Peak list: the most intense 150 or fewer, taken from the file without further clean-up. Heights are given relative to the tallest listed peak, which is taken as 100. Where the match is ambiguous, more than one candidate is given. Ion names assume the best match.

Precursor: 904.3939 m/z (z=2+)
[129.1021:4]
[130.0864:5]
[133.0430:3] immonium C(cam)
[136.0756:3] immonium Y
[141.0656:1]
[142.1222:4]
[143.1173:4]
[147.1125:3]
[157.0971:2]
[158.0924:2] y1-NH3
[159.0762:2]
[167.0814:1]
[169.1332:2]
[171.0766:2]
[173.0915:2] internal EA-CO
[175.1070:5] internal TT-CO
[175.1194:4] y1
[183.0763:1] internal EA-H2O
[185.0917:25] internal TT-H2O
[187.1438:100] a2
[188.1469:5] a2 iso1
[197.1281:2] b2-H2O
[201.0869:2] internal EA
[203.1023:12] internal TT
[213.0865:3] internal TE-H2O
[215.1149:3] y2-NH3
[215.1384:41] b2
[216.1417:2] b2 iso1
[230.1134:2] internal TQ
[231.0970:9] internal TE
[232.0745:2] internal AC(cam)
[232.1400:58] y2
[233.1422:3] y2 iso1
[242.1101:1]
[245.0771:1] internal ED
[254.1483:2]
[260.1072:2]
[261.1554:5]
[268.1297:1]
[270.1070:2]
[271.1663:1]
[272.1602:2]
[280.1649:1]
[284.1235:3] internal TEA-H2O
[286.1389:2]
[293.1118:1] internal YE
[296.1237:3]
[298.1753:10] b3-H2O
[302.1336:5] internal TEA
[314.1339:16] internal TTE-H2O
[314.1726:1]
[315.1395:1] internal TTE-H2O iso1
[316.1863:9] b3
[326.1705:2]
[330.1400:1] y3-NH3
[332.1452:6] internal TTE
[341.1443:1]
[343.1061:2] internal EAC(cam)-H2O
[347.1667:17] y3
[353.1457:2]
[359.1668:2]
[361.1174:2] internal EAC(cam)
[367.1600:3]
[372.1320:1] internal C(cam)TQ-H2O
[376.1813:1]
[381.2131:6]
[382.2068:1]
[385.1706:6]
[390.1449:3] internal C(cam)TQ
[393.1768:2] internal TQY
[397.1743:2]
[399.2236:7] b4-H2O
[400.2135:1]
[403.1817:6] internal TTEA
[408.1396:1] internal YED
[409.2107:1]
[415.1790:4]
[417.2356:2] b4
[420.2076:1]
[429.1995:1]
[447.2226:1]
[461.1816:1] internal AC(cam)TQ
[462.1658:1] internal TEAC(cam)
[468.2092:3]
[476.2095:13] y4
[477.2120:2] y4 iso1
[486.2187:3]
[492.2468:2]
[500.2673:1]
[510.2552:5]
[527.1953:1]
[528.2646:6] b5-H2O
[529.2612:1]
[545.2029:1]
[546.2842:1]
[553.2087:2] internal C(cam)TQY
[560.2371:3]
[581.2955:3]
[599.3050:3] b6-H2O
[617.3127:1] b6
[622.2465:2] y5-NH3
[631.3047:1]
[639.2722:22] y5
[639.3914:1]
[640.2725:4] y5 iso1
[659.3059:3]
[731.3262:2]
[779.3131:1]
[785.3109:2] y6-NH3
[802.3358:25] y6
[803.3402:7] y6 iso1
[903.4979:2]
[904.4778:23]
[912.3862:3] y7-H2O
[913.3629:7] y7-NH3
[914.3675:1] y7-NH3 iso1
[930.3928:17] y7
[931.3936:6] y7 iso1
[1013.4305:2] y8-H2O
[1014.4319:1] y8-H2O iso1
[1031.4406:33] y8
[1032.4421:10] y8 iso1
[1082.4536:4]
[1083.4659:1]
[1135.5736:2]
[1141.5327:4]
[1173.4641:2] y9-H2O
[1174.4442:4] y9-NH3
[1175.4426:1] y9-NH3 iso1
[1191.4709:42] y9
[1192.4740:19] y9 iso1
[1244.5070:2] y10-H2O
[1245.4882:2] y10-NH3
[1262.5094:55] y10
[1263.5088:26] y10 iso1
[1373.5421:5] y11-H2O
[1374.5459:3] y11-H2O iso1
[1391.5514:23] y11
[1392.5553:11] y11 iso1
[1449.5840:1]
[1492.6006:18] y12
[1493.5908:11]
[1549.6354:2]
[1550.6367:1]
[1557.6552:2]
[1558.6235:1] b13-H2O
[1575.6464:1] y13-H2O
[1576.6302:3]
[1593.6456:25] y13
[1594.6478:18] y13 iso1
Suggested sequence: TITTEAC(cam)TQYYEDGR
Posterior probability: 0.99
PTMs: carbamidomethylation on C7
Calculated mass: 1806.7730 Da
Precursor error: +0.1 ppm
Share of listed intensity explained: 83%
Cleavages seen: 13 of 14
Measured neutral mass: 1806.773 Da
Cleavage: one end was not made by the enzyme

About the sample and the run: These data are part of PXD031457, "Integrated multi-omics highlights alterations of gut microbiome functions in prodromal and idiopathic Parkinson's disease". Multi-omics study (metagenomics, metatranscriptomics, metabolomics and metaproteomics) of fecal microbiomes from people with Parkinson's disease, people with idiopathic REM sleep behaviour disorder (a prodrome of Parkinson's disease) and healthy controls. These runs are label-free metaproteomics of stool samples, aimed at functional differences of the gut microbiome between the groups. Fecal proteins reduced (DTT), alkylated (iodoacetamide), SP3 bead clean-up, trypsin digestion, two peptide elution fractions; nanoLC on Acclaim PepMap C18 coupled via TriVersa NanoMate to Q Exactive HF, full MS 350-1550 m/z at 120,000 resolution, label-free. The sample: organism: human gut metagenome; material: feces. Digestion of the proteins employed trypsin. Acquired on Q Exactive HF.